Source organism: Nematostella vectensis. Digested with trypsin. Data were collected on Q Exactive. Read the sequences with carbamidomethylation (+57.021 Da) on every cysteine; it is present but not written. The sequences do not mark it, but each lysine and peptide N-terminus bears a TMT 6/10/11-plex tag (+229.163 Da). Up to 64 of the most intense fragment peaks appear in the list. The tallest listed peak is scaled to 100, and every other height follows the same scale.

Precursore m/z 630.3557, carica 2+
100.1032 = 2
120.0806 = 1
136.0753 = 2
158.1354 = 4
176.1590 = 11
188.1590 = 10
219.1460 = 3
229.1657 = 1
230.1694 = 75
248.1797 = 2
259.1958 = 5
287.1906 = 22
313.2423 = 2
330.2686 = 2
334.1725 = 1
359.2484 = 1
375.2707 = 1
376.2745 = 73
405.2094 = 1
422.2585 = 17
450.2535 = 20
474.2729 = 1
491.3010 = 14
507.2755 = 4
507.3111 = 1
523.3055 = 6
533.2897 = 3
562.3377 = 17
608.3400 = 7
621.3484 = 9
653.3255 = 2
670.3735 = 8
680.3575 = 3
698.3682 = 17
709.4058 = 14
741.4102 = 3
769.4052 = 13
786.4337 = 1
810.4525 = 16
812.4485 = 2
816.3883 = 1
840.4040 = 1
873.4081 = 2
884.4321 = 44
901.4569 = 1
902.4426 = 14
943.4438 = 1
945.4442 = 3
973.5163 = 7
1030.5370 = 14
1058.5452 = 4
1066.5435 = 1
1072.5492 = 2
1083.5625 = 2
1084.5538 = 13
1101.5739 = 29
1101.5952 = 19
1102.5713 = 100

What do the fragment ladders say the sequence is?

The 2+ precursor ion, m/z 630.3557, has neutral mass 1258.697 Da.

y ladder (C-terminus first), start = water + proton (19.018):
y1 376.2745: +357.2567 = K(+229.16)
y2 491.3010: +115.0265 = D
y3 562.3377: +71.0367 = A
y4 709.4058: +147.0681 = F
y5 810.4525: +101.0467 = T
y6 973.5163: +163.0638 = Y
The gap from the last y ion to the whole peptide (MH+) is 286.19, which corresponds to G with the terminal +229.16

b ladder from the N-terminus, baseline proton = 1.007:
b1 287.1906: +286.1833 = G with the terminal +229.16
b2 450.2535: +163.0629 = Y
b4 698.3682: +248.1147 = a gap, perhaps F + T
b5 769.4052: +71.0370 = A
b6 884.4321: +115.0269 = D
Delta (MH+ - H2O - last b): 357.26 = K(+229.16)

The peptide matched here is GYTFADK; its mass is calculated as 1258.696 Da.

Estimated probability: 0.99
Labelled peaks: {"imm F": 120.0806, "imm Y": 136.0753, "cleaved tag": 230.1694, "a1": 259.1958, "b1": 287.1906, "y1-NH3": 359.2484, "y1": 376.2745, "a2": 422.2585, "b2": 450.2535, "y2-NH3": 474.2729, "y2": 491.3010, "a3": 523.3055, "b3-H2O": 533.2897, "y3": 562.3377, "precursor-H2O²⁺": 621.3484, "a4": 670.3735, "b4-H2O": 680.3575, "b4": 698.3682, "y4": 709.4058, "a5": 741.4102, "b5": 769.4052, "y5": 810.4525, "b6": 884.4321, "y6": 973.5163}